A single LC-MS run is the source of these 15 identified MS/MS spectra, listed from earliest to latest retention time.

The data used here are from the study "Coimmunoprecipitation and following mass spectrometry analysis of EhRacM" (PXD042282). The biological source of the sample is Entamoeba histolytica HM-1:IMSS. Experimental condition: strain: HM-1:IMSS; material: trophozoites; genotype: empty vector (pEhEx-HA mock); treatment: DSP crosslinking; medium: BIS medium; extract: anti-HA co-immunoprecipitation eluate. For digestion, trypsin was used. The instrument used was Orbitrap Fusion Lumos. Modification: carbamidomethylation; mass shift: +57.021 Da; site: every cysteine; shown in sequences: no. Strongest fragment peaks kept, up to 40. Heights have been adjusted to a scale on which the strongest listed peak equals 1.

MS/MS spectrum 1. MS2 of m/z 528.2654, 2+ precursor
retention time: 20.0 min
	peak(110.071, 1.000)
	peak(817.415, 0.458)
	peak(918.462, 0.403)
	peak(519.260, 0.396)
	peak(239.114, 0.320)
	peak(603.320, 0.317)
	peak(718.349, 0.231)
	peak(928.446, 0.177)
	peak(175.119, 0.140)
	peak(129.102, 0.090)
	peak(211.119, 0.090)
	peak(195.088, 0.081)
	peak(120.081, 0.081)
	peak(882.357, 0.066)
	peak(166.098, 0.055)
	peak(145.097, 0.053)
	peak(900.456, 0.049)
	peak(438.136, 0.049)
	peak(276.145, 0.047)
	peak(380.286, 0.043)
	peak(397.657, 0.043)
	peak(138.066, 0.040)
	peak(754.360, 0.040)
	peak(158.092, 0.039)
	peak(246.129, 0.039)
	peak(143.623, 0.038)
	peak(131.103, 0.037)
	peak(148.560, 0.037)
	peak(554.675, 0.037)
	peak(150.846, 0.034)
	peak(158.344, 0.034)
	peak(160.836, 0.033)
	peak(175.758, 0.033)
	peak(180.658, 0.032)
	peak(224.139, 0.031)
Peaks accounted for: 175.12 -> y1+, 603.32 -> y6+, 718.35 -> y7+, 817.42 -> y8+, 918.46 -> y9+, 239.11 -> b2+, 158.09 -> y1-NH3+, 900.46 -> y9-H2O+, 211.12 -> a2+, 519.26 -> precursor-H2O++, 110.07 -> immonium H
Peptide: HTVDGGSLNR
Certainty: 99%

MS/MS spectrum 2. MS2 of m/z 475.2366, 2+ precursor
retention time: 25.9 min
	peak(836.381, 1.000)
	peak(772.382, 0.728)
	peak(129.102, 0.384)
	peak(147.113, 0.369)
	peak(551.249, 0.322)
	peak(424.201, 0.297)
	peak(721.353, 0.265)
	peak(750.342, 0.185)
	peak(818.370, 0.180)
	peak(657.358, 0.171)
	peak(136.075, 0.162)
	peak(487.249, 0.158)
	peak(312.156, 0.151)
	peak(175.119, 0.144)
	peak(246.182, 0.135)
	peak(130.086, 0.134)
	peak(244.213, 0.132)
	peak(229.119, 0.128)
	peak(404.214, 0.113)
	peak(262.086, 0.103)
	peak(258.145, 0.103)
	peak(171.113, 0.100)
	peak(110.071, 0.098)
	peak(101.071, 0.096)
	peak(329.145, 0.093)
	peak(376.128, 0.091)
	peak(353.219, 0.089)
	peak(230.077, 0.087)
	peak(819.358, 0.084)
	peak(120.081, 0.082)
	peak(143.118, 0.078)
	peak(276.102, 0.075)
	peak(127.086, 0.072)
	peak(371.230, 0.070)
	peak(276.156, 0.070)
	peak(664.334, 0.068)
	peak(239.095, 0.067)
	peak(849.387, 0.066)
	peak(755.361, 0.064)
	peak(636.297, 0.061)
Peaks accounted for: 147.11 -> y1+, 276.16 -> y2+, 404.21 -> y3+, 664.33 -> y5+, 721.35 -> y6+, 229.12 -> b2+, 129.10 -> y1-H2O+, 130.09 -> y1-NH3+, 657.36 -> y6-CH4SO+, 258.15 -> a3+, 101.07 -> immonium Q
Peptide: EVGM(ox)IQEK
Certainty: 95%

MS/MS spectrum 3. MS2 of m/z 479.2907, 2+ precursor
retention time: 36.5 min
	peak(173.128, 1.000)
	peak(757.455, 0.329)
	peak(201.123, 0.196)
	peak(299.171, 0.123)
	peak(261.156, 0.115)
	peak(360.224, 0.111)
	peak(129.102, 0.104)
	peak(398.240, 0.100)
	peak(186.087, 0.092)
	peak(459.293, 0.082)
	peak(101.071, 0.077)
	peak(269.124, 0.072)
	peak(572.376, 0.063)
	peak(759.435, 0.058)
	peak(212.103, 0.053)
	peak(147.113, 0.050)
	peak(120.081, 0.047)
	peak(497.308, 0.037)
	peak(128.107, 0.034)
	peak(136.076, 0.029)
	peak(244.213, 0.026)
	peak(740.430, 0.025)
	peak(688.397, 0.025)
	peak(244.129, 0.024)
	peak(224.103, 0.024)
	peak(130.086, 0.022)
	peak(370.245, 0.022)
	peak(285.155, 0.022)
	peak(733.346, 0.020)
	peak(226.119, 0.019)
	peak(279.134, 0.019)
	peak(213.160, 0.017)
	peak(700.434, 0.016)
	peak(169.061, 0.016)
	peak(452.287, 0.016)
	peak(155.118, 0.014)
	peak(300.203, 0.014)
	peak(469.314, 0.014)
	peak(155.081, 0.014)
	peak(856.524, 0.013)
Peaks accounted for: 147.11 -> y1+, 261.16 -> y2+, 360.22 -> y3+, 459.29 -> y4+, 572.38 -> y5+, 700.43 -> y6+, 757.46 -> y7+, 856.52 -> y8+, 201.12 -> b2+, 129.10 -> y1-H2O+, 130.09 -> y1-NH3+, 244.13 -> y2-NH3+, 740.43 -> y7-NH3+, 173.13 -> a2+, 186.09 -> int. GQ, 213.16 -> int. IV, 285.16 -> int. VGQ, 299.17 -> int. GQI, 398.24 -> int. VGQI, 101.07 -> immonium Q
Peptide: TVGQIVVNK
Certainty: 99%

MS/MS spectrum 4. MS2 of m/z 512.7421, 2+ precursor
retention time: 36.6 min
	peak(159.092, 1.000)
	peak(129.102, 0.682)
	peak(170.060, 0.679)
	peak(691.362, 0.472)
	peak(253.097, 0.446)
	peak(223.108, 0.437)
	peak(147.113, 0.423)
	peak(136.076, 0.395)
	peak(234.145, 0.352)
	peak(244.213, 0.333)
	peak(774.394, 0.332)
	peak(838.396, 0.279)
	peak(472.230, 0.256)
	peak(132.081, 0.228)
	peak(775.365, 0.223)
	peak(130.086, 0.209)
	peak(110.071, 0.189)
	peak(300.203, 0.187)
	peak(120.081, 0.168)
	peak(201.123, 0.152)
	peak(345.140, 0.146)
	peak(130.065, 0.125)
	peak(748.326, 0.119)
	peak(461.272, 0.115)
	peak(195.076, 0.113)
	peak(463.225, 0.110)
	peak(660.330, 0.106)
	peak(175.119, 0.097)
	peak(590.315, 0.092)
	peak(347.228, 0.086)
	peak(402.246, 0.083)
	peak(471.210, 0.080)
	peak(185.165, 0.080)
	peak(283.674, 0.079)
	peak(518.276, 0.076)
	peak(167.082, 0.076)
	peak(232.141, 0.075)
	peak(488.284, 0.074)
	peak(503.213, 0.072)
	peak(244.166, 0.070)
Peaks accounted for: 147.11 -> y1+, 234.15 -> y2+, 347.23 -> y3+, 461.27 -> y4+, 590.32 -> y5+, 691.36 -> y6+, 838.40 -> y7+, 129.10 -> y1-H2O+, 130.09 -> y1-NH3+, 774.39 -> y7-CH4SO+, 345.14 -> int. TEN, 159.09 -> immonium W
Peptide: WM(ox)TENISK
Certainty: 99%

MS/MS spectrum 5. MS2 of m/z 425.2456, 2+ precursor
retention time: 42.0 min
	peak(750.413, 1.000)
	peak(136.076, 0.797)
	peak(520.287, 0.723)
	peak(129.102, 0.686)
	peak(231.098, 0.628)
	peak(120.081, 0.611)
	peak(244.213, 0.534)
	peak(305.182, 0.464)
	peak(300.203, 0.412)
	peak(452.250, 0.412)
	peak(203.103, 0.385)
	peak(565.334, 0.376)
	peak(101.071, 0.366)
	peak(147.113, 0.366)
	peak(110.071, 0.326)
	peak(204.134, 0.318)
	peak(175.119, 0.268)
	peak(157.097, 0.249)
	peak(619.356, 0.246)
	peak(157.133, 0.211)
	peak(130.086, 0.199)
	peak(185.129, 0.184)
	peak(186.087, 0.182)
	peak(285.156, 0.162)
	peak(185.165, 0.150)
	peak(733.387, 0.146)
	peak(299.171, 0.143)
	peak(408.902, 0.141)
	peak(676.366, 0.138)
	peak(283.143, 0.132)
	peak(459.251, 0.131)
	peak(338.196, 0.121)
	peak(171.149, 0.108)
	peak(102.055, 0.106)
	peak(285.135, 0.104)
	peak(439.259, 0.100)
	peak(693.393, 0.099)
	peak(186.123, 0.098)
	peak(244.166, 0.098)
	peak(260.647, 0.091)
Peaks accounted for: 147.11 -> y1+, 204.13 -> y2+, 305.18 -> y3+, 452.25 -> y4+, 565.33 -> y5+, 693.39 -> y6+, 750.41 -> y7+, 157.10 -> b2+, 285.16 -> b3+, 130.09 -> y1-NH3+, 186.12 -> y2-H2O+, 676.37 -> y6-NH3+, 338.20 -> y6-H2O++, 733.39 -> y7-NH3+, 129.10 -> a2+, 186.09 -> int. GQ, 299.17 -> int. GQL, 101.07 -> immonium Q, 120.08 -> immonium F
Peptide: VGQLFTGK
Certainty: 99%

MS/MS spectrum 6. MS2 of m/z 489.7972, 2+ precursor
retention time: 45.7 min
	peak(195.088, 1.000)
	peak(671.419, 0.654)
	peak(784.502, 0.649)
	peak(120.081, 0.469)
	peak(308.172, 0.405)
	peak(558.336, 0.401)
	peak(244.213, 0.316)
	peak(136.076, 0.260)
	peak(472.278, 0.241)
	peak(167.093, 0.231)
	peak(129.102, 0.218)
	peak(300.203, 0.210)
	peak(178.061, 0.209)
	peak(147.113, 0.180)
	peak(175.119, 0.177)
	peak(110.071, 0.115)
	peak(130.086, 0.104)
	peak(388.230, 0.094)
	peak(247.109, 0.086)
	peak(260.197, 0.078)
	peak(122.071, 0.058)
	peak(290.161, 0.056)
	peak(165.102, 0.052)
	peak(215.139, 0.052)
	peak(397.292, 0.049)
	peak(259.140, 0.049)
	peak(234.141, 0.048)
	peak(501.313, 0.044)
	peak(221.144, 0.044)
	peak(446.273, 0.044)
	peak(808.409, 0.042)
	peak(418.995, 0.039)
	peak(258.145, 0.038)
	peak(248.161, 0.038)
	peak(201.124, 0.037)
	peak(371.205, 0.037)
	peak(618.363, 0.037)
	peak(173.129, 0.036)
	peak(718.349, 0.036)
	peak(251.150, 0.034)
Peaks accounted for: 175.12 -> y1+, 388.23 -> y4+, 501.31 -> y5+, 558.34 -> y6+, 671.42 -> y7+, 784.50 -> y8+, 195.09 -> b2+, 308.17 -> b3+, 371.21 -> y4-NH3+, 290.16 -> b3-H2O+, 167.09 -> a2+, 251.15 -> int. HL, 110.07 -> immonium H
Peptide: GHLLGIGGVR
Certainty: 99%

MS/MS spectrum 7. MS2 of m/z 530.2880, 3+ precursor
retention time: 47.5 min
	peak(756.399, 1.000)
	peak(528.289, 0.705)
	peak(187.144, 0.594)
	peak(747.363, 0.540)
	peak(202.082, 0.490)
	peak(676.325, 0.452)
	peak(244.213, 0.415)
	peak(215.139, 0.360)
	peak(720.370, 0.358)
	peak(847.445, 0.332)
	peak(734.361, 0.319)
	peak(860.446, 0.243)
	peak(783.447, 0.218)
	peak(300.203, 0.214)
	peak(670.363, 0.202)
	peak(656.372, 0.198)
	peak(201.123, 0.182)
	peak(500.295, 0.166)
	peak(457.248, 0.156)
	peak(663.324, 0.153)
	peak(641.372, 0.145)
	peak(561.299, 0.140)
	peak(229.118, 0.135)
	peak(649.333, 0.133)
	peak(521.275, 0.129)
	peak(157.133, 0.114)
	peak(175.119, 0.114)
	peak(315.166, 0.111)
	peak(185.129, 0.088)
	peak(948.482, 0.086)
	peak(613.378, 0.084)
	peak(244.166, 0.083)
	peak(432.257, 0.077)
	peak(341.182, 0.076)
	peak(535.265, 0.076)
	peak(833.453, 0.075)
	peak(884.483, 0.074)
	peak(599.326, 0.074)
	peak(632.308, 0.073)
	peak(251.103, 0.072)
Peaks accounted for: 521.28 -> y4+, 649.33 -> y5+, 720.37 -> y6+, 833.45 -> y7+, 948.48 -> y8+, 457.25 -> b5+, 528.29 -> b6+, 641.37 -> b7+, 756.40 -> b8+, 632.31 -> y5-NH3+, 656.37 -> y6-CH4SO+, 884.48 -> y8-CH4SO+, 500.30 -> a6+, 613.38 -> a7+
Peptide: RATGAALDIAQNM(ox)LK
Certainty: 99%
Likely co-fragmented peptide: SNLADEISGR, charge 2, m/z 531.27; its peaks: 175.12 -> y1+, 202.08 -> b2+, 315.17 -> b3+, 432.26 -> y4+, 561.30 -> y5+, 676.33 -> y6+, 747.36 -> y7+, 860.45 -> y8+

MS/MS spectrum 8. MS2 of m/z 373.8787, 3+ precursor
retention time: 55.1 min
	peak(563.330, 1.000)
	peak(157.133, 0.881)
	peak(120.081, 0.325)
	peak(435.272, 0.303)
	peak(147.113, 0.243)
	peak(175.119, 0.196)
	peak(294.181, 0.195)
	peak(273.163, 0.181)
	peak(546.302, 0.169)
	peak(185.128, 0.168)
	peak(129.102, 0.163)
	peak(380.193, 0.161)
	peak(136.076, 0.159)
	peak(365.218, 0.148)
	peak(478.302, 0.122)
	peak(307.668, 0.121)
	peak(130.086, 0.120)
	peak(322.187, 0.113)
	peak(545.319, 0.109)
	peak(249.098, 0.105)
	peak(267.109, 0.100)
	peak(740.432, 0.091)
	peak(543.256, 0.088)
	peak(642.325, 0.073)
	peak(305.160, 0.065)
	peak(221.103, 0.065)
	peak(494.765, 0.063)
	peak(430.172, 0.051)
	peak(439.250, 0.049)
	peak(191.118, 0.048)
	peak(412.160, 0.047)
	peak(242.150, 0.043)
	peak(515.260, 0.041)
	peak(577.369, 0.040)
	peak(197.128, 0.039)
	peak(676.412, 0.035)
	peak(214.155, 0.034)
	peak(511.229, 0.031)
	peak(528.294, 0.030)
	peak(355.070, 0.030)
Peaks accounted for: 147.11 -> y1+, 294.18 -> y2+, 365.22 -> y3+, 478.30 -> y4+, 577.37 -> y5+, 740.43 -> y6+, 439.25 -> y7++, 380.19 -> b3+, 543.26 -> b4+, 642.33 -> b5+, 129.10 -> y1-H2O+, 130.09 -> y1-NH3+, 494.77 -> y8-H2O++, 515.26 -> a4+, 412.16 -> int. EHY-H2O, 430.17 -> int. EHY, 120.08 -> immonium F, 136.08 -> immonium Y
Peptide: LEHYVLAFK
Certainty: 99%

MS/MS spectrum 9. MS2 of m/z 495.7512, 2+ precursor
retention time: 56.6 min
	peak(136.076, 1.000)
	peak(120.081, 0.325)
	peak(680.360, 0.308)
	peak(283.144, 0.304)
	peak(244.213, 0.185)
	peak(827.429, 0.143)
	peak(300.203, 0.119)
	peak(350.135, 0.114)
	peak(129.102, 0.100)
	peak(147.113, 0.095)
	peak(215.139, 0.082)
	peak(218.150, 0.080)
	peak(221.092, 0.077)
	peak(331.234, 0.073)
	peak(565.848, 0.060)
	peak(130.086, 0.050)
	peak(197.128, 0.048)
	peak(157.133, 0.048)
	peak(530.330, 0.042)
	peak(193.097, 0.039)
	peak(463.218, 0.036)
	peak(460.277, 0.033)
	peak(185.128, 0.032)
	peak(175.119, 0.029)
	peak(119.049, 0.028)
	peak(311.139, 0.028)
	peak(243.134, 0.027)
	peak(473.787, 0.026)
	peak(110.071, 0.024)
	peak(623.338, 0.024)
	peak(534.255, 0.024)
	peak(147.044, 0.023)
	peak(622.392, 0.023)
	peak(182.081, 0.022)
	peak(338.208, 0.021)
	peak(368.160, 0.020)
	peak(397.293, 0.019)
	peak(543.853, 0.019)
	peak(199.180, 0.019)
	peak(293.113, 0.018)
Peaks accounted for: 147.11 -> y1+, 218.15 -> y2+, 331.23 -> y3+, 460.28 -> y4+, 623.34 -> y5+, 680.36 -> y6+, 827.43 -> y7+, 311.14 -> b2+, 368.16 -> b3+, 129.10 -> y1-H2O+, 130.09 -> y1-NH3+, 283.14 -> a2+, 157.13 -> int. LA-CO, 185.13 -> int. LA, 193.10 -> int. GY-CO, 215.14 -> int. EL-CO, 221.09 -> int. GY, 243.13 -> int. EL, 293.11 -> int. YE, 350.14 -> int. GYE, 463.22 -> int. GYEL, 120.08 -> immonium F, 136.08 -> immonium Y
Peptide: YFGYELAK
Certainty: 99%

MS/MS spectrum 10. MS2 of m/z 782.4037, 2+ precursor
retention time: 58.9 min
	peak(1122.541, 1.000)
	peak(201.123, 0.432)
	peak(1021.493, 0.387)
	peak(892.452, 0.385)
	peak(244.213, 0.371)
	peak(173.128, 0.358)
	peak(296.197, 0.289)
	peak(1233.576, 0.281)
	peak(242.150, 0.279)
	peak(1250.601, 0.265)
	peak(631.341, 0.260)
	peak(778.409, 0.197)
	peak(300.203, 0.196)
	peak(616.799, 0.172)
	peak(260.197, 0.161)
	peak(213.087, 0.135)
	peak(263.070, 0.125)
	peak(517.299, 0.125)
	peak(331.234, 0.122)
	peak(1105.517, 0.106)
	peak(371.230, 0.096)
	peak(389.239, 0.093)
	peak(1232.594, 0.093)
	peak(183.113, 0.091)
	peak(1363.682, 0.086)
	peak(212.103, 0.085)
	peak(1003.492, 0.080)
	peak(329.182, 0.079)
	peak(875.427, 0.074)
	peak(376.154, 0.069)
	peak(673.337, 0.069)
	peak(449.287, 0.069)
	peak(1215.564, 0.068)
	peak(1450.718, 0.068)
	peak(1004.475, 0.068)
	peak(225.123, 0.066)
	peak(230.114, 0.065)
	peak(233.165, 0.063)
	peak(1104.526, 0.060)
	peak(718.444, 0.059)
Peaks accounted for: 260.20 -> y2+, 389.24 -> y3+, 517.30 -> y4+, 631.34 -> y5+, 778.41 -> y6+, 892.45 -> y7+, 1021.49 -> y8+, 1122.54 -> y9+, 1250.60 -> y10+, 1363.68 -> y11+, 1450.72 -> y12+, 201.12 -> b2+, 371.23 -> y3-H2O+, 875.43 -> y7-NH3+, 1003.49 -> y8-H2O+, 1004.48 -> y8-NH3+, 1104.53 -> y9-H2O+, 1105.52 -> y9-NH3+, 1232.59 -> y10-H2O+, 1233.58 -> y10-NH3+, 616.80 -> y10-H2O++, 673.34 -> y11-H2O++, 183.11 -> b2-H2O+, 296.20 -> b3-H2O+, 173.13 -> a2+, 212.10 -> int. QT-H2O, 230.11 -> int. QT, 242.15 -> int. LQ, 329.18 -> int. SLQ
Peptide: LSLQTENFNQEIK
Certainty: 99%

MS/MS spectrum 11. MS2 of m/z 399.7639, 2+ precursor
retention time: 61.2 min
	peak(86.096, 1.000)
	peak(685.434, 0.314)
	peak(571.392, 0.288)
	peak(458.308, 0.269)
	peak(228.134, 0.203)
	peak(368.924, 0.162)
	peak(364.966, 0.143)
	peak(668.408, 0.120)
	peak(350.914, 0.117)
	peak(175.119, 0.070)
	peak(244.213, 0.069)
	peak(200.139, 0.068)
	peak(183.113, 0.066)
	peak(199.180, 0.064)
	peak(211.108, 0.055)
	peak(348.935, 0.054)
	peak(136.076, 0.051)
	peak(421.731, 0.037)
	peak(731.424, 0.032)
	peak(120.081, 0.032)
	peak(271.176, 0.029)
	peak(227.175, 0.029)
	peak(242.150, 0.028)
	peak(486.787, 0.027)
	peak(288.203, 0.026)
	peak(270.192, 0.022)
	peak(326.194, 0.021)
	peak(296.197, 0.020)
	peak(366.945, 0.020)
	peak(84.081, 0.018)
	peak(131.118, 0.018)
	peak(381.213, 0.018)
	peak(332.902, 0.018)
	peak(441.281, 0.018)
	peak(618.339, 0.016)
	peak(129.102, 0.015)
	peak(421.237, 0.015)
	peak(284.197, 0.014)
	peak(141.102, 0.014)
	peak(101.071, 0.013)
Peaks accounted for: 175.12 -> y1+, 288.20 -> y2+, 458.31 -> y4+, 571.39 -> y5+, 685.43 -> y6+, 228.13 -> b2+, 270.19 -> y2-H2O+, 271.18 -> y2-NH3+, 441.28 -> y4-NH3+, 668.41 -> y6-NH3+, 211.11 -> b2-NH3+, 381.21 -> b4-NH3+, 200.14 -> a2+, 199.18 -> int. LL-CO, 227.18 -> int. LL, 284.20 -> int. IGL, 86.10 -> immonium L/I
Peptide: INIGLLR
Certainty: 99%

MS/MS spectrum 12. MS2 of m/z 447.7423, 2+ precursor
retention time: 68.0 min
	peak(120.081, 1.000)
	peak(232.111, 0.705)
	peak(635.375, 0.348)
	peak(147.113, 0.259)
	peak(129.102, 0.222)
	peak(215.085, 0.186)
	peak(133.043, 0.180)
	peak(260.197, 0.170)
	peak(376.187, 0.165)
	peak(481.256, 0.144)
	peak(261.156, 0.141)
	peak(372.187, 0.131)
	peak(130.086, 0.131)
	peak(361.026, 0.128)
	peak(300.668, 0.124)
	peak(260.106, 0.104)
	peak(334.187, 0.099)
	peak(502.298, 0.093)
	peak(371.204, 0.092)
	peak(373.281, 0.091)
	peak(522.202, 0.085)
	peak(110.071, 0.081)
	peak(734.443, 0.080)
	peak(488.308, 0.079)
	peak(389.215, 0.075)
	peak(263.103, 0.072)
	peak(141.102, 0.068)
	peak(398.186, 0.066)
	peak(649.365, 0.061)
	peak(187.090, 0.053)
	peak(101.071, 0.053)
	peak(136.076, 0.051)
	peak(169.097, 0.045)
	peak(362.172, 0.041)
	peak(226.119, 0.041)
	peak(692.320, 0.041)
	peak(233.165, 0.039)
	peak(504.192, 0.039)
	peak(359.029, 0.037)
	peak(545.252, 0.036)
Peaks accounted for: 147.11 -> y1+, 260.20 -> y2+, 373.28 -> y3+, 488.31 -> y4+, 635.38 -> y5+, 734.44 -> y6+, 260.11 -> b2+, 522.20 -> b4+, 129.10 -> y1-H2O+, 130.09 -> y1-NH3+, 504.19 -> b4-H2O+, 133.04 -> a1+, 232.11 -> a2+, 263.10 -> int. FD, 362.17 -> int. VFD, 376.19 -> int. FDI, 120.08 -> immonium F
Peptide: CVFDILK
Certainty: 99%
Likely co-fragmented peptide: M(ox)IHFFFIQNK, charge 3, m/z 447.57; its peaks: 261.16 -> y2+, 389.22 -> y3+, 398.19 -> b3+, 502.30 -> y4+, 545.25 -> b4+, 649.37 -> y5+, 692.32 -> b5+

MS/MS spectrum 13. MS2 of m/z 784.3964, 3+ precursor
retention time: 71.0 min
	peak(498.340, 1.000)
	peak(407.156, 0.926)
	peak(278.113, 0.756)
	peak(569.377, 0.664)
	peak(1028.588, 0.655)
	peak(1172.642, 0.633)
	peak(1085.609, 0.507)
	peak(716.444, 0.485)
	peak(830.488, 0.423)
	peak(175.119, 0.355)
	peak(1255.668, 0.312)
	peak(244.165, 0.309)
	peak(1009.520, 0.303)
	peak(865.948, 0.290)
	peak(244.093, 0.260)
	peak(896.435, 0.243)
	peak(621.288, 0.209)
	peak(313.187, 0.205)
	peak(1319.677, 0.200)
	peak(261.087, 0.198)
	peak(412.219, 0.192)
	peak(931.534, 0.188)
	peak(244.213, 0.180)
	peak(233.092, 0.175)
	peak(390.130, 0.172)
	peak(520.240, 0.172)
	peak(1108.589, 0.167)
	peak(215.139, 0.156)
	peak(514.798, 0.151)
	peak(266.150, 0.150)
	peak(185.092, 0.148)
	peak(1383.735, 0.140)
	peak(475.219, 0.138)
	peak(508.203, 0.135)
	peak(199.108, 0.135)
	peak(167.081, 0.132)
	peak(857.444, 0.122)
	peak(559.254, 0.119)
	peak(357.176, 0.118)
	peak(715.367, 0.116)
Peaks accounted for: 175.12 -> y1+, 498.34 -> y4+, 569.38 -> y5+, 716.44 -> y6+, 830.49 -> y7+, 931.53 -> y8+, 1028.59 -> y9+, 514.80 -> y9++, 1085.61 -> y10+, 1172.64 -> y11+, 1319.68 -> y12+, 865.95 -> y16++, 278.11 -> b2+, 407.16 -> b3+, 520.24 -> b4+, 621.29 -> b5+, 1383.74 -> y13-CH4SO+, 715.37 -> y13-H2O++, 261.09 -> b2-NH3+, 390.13 -> b3-NH3+, 167.08 -> int. PS-H2O, 185.09 -> int. PS, 199.11 -> int. TP, 215.14 -> int. IT, 244.09 -> int. NE, 357.18 -> int. NEI, 412.22 -> int. PSVQ, 559.25 -> int. PSVQM(ox)
Peptide: YNEITPSVQM(ox)SGPTNFAPLIR
Certainty: 99%

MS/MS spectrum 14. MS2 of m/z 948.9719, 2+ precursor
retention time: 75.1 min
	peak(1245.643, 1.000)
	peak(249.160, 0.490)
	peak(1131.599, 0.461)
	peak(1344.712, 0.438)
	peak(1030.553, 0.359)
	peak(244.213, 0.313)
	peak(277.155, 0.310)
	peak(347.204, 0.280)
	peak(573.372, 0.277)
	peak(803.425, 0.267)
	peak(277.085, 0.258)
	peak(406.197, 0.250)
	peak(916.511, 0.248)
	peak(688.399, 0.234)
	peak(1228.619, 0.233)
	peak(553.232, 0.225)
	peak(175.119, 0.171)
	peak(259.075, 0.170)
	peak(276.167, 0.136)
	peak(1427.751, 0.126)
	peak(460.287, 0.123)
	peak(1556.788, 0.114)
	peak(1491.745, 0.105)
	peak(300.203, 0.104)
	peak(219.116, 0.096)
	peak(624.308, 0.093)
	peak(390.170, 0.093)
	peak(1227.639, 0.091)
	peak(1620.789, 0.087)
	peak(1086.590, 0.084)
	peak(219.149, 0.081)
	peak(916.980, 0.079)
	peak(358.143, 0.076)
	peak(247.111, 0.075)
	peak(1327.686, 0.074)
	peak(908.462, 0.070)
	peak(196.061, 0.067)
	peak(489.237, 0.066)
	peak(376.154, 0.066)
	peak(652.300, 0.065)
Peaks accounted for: 175.12 -> y1+, 276.17 -> y2+, 347.20 -> y3+, 460.29 -> y4+, 573.37 -> y5+, 688.40 -> y6+, 803.43 -> y7+, 916.51 -> y8+, 1030.55 -> y9+, 1131.60 -> y10+, 1245.64 -> y11+, 1344.71 -> y12+, 1491.75 -> y13+, 1620.79 -> y14+, 277.16 -> b2+, 406.20 -> b3+, 553.23 -> b4+, 652.30 -> b5+, 1227.64 -> y11-H2O+, 1228.62 -> y11-NH3+, 1327.69 -> y12-NH3+, 1427.75 -> y13-CH4SO+, 1556.79 -> y14-CH4SO+, 489.24 -> b4-CH4SO+, 249.16 -> a2+, 624.31 -> a5+, 219.12 -> int. M(ox)V-CO, 247.11 -> int. M(ox)V, 259.08 -> int. EM(ox)-H2O, 277.09 -> int. EM(ox), 358.14 -> int. EM(ox)V-H2O, 376.15 -> int. EM(ox)V, 390.17 -> int. LEM(ox)
Peptide: YLEM(ox)VNTNLDDLLATR
Certainty: 99%

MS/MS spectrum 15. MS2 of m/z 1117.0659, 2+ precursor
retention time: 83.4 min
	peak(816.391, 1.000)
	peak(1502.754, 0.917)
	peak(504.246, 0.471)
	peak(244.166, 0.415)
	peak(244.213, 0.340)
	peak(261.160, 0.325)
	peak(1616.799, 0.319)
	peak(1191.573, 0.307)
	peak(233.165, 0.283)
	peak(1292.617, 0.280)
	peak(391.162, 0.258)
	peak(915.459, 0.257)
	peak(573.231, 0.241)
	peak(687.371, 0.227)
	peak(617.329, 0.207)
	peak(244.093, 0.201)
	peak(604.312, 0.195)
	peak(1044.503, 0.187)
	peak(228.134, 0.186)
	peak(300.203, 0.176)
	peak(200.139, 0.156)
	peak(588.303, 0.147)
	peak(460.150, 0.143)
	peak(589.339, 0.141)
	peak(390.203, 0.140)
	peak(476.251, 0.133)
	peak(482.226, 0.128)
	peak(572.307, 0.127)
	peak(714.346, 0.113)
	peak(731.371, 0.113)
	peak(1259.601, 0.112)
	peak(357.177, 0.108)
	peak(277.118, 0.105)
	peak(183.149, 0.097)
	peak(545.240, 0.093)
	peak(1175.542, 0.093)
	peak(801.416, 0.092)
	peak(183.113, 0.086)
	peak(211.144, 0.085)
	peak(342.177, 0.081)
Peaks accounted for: 244.17 -> y2+, 604.31 -> y5+, 816.39 -> y7+, 915.46 -> y8+, 1044.50 -> y9+, 1191.57 -> y10+, 1292.62 -> y11+, 1502.75 -> y13+, 1616.80 -> y14+, 261.16 -> b2+, 390.20 -> b3+, 504.25 -> b4+, 617.33 -> b5+, 731.37 -> b6+, 714.35 -> b6-NH3+, 233.17 -> a2+, 476.25 -> a4+, 183.15 -> int. PL-CO, 200.14 -> int. NI-CO, 211.14 -> int. PL, 228.13 -> int. NI, 244.09 -> int. EN, 277.12 -> int. FE, 342.18 -> int. NIN, 357.18 -> int. ENI, 391.16 -> int. FEN, 460.15 -> int. PDSC, 573.23 -> int. PDSCI, 588.30 -> int. PLTFE, 687.37 -> int. PLTFEV
Peptide: IFENINPLTFEVPDSCIPK
Certainty: 99%